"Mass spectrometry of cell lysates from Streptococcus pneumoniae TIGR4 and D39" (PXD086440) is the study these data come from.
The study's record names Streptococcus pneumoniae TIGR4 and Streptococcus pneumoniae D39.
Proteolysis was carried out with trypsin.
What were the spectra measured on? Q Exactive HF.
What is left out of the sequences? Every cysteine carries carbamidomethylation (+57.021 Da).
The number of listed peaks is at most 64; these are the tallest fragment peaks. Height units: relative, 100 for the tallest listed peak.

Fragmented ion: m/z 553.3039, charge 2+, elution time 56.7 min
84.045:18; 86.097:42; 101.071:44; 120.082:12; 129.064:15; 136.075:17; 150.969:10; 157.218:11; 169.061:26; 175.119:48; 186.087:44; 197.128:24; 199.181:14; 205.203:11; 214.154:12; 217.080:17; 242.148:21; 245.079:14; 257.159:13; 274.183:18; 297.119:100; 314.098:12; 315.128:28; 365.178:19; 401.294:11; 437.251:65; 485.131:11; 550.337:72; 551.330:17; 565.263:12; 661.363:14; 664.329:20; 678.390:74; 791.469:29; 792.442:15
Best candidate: EGQIQIYVR
Match confidence: confident
Mods: none | Monoisotopic mass: 1104.5928 Da | Explained intensity: 74% | Backbone bonds with an ion: 6 of 8 | Stretches of unproven order: E1-Q3
Fragment matches:
| m/z | ion |
|---|---|
| 175.119 | y1 |
| 274.183 | y2 |
| 437.251 | y3 |
| 550.337 | y4 |
| 678.390 | y5 |
| 791.469 | y6 |
| 315.128 | b3 |
| 257.159 | y2-17 |
| 661.363 | y5-17 |
| 169.061 | b2-18 |
| 297.119 | b3-18 |
| 186.087 | internal GQ |
| 214.154 | internal QI-28 |
| 242.148 | internal QI |
| 84.045 | imm(E-18) |
| 86.097 | imm(L/I) |
| 101.071 | imm(Q) |
| 136.075 | imm(Y) |